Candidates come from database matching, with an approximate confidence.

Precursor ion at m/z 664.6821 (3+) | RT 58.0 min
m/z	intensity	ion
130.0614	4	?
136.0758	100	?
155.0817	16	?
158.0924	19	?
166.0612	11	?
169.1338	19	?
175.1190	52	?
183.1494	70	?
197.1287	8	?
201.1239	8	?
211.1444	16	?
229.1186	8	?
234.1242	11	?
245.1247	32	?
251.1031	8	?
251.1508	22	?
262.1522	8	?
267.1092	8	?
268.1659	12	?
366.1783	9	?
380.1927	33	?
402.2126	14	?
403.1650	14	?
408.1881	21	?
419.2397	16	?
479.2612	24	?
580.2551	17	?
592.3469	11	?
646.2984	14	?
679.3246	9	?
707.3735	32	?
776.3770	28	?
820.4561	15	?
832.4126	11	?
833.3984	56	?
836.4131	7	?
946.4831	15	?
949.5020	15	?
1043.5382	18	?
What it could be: no reliable match

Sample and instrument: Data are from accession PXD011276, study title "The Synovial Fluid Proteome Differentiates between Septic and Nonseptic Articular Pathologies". Organism: Equus caballus. Experimental condition: material: synovial fluid; health: healthy; collection: post mortem, abattoir; extract: ProteoMiner low-abundance protein enrichment, on-bead tryptic digest. Proteins were digested with trypsin. Acquisition was done on Q Exactive.